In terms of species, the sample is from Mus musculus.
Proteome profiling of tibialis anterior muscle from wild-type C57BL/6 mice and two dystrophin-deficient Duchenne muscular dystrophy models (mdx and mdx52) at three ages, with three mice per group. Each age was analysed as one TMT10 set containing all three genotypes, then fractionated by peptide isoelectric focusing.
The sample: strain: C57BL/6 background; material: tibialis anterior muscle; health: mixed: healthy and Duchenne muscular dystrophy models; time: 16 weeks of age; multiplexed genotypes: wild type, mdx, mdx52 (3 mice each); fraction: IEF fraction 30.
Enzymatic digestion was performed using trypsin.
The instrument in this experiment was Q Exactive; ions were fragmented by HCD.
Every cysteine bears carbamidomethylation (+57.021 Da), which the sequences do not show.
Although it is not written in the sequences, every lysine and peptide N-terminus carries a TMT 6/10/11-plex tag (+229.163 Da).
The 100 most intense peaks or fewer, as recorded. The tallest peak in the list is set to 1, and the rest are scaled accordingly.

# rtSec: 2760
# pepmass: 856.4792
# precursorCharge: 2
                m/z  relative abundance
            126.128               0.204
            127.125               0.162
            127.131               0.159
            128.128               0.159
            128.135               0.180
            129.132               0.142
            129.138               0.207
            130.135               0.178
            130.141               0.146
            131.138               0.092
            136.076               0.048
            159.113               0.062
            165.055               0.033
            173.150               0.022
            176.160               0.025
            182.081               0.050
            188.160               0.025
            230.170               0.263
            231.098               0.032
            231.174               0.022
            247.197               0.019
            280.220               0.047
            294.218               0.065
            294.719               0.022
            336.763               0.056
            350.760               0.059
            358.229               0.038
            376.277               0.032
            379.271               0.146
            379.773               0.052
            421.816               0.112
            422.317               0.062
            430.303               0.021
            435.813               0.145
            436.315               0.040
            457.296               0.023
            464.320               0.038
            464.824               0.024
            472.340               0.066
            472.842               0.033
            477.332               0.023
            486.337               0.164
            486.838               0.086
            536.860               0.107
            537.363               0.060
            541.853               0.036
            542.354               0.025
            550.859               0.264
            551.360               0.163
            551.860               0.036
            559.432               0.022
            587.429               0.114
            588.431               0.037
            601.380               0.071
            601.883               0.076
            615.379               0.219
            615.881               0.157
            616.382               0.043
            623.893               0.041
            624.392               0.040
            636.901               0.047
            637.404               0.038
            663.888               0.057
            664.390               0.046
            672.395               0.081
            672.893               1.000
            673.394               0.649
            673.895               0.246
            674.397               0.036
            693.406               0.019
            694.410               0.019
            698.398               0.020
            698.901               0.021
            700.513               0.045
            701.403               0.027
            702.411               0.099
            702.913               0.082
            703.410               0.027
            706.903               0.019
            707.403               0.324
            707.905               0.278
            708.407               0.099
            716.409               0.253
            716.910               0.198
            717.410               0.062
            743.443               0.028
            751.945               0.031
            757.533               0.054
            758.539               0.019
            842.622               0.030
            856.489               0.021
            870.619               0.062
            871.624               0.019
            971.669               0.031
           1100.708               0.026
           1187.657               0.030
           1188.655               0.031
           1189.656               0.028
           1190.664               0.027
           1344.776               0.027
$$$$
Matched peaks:
mz,ion
182.081,y(1) +Y
587.429,b(1) +K
700.513,b(2) +L
757.533,b(3) +G
870.619,b(4) +L
971.669,b(5) +T
486.337,b(5)++
1100.708,b(6) +E
550.859,b(6)++
615.379,b(7)++ +E
1344.776,b(8) +D
672.893,b(8)++
716.409,b(9)++ +S
477.332,b(5)-H2O++
541.853,b(6)-H2O++
663.888,b(8)-H2O++
707.403,b(9)-H2O++
559.432,a(1)
842.622,a(4)
231.098,internal TE
136.076,imm. Y
230.170,intact tag
126.128,tag reporter
127.125,tag reporter
127.131,tag reporter
128.128,tag reporter
128.135,tag reporter
129.132,tag reporter
129.138,tag reporter
130.135,tag reporter
130.141,tag reporter
131.138,tag reporter
231.174,intact tag iso1
486.838,b(5)++ iso1
542.354,b(6)-H2O++ iso1
551.360,b(6)++ iso1
551.860,b(6)++ iso2
588.431,b(1) iso1
615.881,b(7)++ iso1
616.382,b(7)++ iso2
664.390,b(8)-H2O++ iso1
673.394,b(8)++ iso1
673.895,b(8)++ iso2
674.397,b(8)++ iso3
707.905,b(9)-H2O++ iso1
708.407,b(9)-H2O++ iso2
716.910,b(9)++ iso1
717.410,b(9)++ iso2
758.539,b(3) iso1
871.624,b(4) iso1
Peptide matches:
1. KLGLTEEDSVY (99%)
Mods: only the fixed ones | Chemical formula: C71[13C]8H128N14[15N]2O25 | Calculated monoisotopic mass: 1710.9446 Da | Bond coverage: 10 of 10 | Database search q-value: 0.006